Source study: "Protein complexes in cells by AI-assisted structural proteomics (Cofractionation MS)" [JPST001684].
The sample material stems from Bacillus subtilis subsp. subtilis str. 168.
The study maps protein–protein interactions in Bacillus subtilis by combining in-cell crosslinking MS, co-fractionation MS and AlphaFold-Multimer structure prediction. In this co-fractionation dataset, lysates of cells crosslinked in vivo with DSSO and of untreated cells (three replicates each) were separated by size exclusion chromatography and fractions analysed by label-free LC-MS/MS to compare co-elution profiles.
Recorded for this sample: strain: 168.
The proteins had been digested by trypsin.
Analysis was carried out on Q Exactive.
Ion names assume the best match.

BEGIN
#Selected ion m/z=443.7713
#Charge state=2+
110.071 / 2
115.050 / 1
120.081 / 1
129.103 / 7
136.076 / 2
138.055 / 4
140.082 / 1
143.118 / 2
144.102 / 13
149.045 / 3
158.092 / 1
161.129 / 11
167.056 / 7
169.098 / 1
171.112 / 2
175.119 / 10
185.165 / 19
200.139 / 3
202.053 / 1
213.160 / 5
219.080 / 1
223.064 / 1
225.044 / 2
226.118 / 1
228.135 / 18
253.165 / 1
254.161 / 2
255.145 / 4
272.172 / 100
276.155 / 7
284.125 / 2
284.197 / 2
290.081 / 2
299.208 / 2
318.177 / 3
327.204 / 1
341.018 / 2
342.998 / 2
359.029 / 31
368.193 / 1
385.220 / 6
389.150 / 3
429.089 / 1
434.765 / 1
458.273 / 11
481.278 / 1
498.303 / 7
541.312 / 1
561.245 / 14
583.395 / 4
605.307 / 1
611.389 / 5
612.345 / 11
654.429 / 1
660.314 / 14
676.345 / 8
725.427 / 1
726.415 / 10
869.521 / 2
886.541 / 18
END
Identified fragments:
276.155	y(2) +EK
385.220	b(3) +LRD
498.303	b(4) +L
611.389	b(5) +L
129.103	y(1)-H2O
253.165	b(2)-NH3
368.193	b(3)-NH3
481.278	b(4)-NH3
583.395	a(5)
434.765	p-H2O^2
886.541	p
Call: LRDLLEK (prob. 75%); or anything else (prob. 25%)
Precursor neutral mass: 885.528 Da